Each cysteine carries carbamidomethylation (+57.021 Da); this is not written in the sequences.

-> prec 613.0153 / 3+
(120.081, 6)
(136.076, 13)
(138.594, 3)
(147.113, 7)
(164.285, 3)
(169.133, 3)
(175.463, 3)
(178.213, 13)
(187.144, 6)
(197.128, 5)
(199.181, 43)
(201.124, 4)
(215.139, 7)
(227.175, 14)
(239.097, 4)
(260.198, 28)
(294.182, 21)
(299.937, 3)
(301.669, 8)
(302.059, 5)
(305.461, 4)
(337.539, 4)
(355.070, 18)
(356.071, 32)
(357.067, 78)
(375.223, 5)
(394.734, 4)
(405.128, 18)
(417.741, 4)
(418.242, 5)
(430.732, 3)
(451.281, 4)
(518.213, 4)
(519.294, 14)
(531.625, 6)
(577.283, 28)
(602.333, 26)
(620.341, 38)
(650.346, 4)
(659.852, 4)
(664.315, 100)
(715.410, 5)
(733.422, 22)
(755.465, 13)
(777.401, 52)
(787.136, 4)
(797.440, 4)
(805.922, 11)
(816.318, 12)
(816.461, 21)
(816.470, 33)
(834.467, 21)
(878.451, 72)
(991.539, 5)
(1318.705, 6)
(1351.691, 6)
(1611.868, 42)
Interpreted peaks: y1 +K at 147.113 | y2 +I at 260.198 | y3 +D at 375.223 | y5 +SD at 577.283 | y6 +S at 664.315 | y7 +L at 777.401 | y8 +T at 878.451 | y9 +L at 991.539 | b2 +LL at 227.175 | y13-H2O²⁺ at 650.346 | a2 at 199.181 | int PPV at 294.182 | int SSDD at 405.128 | int PPVPGA at 519.294
Possible identities:
1) LLPPVPGATLTLSSDDIK | 99%
Mods: none; Error: -0.2 ppm; Intensity explained: 44%; Backbone bonds with an ion: 9 of 17; From protein: Nodal modulator 3 (LOC113501382, A0A7E5WC73); Protein positions: 749-766; Organism: Trichoplusia ni; Neutral mass: 1836.024 Da; Stretches of unproven order: P3-T9, S14-D15

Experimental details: Species listed for the study: Spodoptera frugiperda and Trichoplusia ni. Conditions of this sample: strain: High Five; material: cells; extract: tryptic peptides, high pH reversed-phase prefractionated; method: MaxQuant Andromeda peak list, HCD FTMS. Proteins were subjected to digestion with trypsin. Fragment peaks have been charge-reduced to 1+ wherever their charge could be determined.